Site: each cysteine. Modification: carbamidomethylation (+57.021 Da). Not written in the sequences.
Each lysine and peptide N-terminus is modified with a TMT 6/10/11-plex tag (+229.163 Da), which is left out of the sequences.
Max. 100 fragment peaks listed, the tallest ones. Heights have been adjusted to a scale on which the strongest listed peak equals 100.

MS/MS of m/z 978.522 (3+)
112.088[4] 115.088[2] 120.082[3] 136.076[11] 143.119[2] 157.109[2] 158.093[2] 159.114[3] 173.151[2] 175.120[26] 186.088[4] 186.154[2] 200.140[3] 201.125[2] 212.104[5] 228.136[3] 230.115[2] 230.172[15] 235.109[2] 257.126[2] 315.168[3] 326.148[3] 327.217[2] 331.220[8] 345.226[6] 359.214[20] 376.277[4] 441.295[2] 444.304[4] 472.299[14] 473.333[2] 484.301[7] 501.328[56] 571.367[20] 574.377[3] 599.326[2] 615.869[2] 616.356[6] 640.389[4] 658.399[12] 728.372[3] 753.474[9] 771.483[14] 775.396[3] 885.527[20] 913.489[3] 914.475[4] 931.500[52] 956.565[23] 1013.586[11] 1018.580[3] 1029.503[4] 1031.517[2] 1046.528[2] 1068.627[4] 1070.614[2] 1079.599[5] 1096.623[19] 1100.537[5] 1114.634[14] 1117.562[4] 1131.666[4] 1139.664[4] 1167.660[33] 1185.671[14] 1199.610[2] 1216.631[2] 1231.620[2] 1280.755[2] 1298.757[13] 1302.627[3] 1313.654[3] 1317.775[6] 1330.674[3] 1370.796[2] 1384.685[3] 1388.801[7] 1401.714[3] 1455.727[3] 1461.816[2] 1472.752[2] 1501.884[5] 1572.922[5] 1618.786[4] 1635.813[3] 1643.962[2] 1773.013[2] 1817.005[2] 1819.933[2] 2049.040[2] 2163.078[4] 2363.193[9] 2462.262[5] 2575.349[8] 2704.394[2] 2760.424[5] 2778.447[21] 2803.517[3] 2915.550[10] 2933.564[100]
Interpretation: EIVSLNAGTALYAANVADSVEDGIRR, confident, 99%
PTMs: only the fixed ones; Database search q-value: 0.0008; Source protein: Anthranilate phosphoribosyltransferase (trpD, Q0K6I1); Protein positions: 291-316; Measured neutral mass: 2932.544 Da; Order not fixed by the main ion series: S19-E21
Fragment ions: Imm-R-NH3 (112.088); Imm-Y (136.076); y1-H2O (157.109); y1-NH3 (158.093); y1 (175.120); internal-NA (186.088); internal-LN-CO (200.140); internal-SL (201.125); internal-AGT-H2O (212.104); internal-LN (228.136); internal-AGT (230.115); whole tag (230.172); internal-YA (235.109); internal-AAN (257.126); internal-SLN (315.168); internal-GIR (327.217); y2 (331.220); b1 (359.214); y3 (444.304); b2 (472.299); y4-NH3 (484.301); y4 (501.328); b3 (571.367); y5-NH3 (599.326); y5 (616.356); b4-H2O (640.389); b4 (658.399); y6-NH3 (728.372); b5-H2O (753.474); b5 (771.483); b6 (885.527); y8-H2O (913.489); y8-NH3 (914.475); y8 (931.500); b7 (956.565); b8 (1013.586); y9-NH3 (1029.503); y9 (1046.528); b9-H2O (1096.623); y10-NH3 (1100.537); b9 (1114.634); y10 (1117.562); b10-H2O (1167.660); b10 (1185.671); y11-NH3 (1199.610); y11 (1216.631); b11-H2O (1280.755); b11 (1298.757); y12-NH3 (1313.654); y12 (1330.674); y13-NH3 (1384.685); y13 (1401.714); y14-NH3 (1455.727); b12 (1461.816); y14 (1472.752); y15-NH3 (1618.786); y15 (1635.813); b16 (1817.005); y17 (1819.933); y20 (2049.040); y21 (2163.078); y23 (2363.193); y24 (2462.262); y25 (2575.349); prec (2933.564)

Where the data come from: The origin of the sample is Cupriavidus necator H16. Sample details: strain: H16; material: cells. The sample was digested using trypsin. Instrument for these spectra: Q Exactive. Processing: isotope clusters collapsed and converted to charge 1; other peaks left as measured.